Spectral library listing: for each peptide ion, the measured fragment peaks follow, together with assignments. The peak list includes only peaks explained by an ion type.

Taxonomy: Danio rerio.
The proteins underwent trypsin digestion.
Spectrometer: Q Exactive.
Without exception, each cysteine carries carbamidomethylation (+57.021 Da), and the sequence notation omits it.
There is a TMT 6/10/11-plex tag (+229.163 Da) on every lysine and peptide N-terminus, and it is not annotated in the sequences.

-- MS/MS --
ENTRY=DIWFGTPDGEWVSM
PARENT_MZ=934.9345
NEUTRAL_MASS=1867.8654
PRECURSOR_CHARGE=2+
m/z        rel. int.  assignment
150.059    13         y1
159.092    100        immonium W
185.092    5          internal-PD-CO
187.108    4          internal-VS
213.088    8          internal-PD
230.171    6          tag ion
237.090    13         y2
270.109    19         internal-PDG
345.197    58         b1
371.155    5          internal-GTPD
399.152    26         internal-PDGE
430.287    24         a2
458.281    44         b2
616.367    7          a3
644.361    60         b3
763.433    14         a4
791.427    25         b4
848.448    49         b5
921.504    24         a6
931.486    14         b6-H2O
949.499    49         b6
1161.576   6          b8
1347.635   25         b10
Posterior probability: 99%

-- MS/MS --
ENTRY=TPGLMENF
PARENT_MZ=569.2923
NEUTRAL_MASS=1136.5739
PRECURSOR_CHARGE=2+
m/z        rel. int.  assignment
102.056    13         immonium E
104.053    17         immonium M
120.081    94         immonium F
155.082    16         internal-PG
166.087    9          y1
230.170    71         tag ion
261.089    9          internal-ME
263.103    9          y2-NH3
303.223    35         a1
331.218    83         b1
485.293    79         b3
598.377    100        b4
701.421    15         a5
729.416    25         b5
Posterior probability: 98%

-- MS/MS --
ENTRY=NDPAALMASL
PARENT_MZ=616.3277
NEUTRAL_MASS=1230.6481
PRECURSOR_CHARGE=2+
m/z        rel. int.  assignment
104.053    9          immonium M
132.103    7          y1
219.134    7          y2
230.170    56         tag ion
459.240    53         b2
556.293    6          b3
627.331    37         b4
670.375    21         a5
698.368    100        b5
783.456    7          a6
811.448    28         b6
Posterior probability: 99%

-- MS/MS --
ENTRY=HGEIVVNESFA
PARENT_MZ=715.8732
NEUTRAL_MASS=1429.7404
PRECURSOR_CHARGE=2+
m/z        rel. int.  assignment
110.072    6          immonium H
120.081    74         immonium F
230.171    23         tag ion
237.124    6          y2
244.093    7          internal-NE
367.229    12         b1
553.294    100        b3
666.378    86         b4
737.454    7          a5
765.445    62         b5
Posterior probability: 99%

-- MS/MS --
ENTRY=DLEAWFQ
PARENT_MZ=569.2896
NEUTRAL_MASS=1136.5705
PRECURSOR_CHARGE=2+
m/z        rel. int.  assignment
120.081    100        immonium F
147.077    49         y1
159.092    50         immonium W
230.170    19         tag ion
345.197    15         b1
587.325    91         b3
658.361    67         b4
Posterior probability: 95%